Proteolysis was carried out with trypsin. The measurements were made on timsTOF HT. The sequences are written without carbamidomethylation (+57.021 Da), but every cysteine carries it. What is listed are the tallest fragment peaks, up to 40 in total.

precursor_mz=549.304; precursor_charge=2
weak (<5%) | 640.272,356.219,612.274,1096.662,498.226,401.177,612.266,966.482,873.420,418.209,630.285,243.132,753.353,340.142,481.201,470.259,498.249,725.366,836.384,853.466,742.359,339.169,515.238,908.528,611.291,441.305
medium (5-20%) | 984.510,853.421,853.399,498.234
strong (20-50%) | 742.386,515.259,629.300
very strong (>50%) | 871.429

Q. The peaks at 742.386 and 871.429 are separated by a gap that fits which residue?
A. Observed difference: 129.043. Matching residue: glutamate (E). Residue mass: 129.043.

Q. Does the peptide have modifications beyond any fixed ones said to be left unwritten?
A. No, none.

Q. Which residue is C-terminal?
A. R (arginine).

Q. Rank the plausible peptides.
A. IIELNPNER
Reliability: 99%

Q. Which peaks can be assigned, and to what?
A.
b(3)+	356.219
y(3)-NH3+	401.177
y(3)+	418.209
int(IELN)	470.259
y(4)-NH3+	498.234
y(4)+	515.259
y(5)-H2O+	611.291
y(5)-NH3+	612.274
y(5)+	629.300
y(6)-NH3+	725.366
y(6)+	742.386
y(7)-H2O+	853.421
y(7)+	871.429
y(8)+	984.510

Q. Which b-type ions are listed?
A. b3.

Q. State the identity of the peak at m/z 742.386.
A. m/z 742.386 corresponds to y(6)+, i.e. the last 6 residues (LNPNER), charge 1+.

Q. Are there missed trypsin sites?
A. Zero.

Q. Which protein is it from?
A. Glycosylasparaginase (D1632_13275, A0A3M7LC66), residues 77 to 85; the same sequence is also encoded elsewhere (other genes: 1).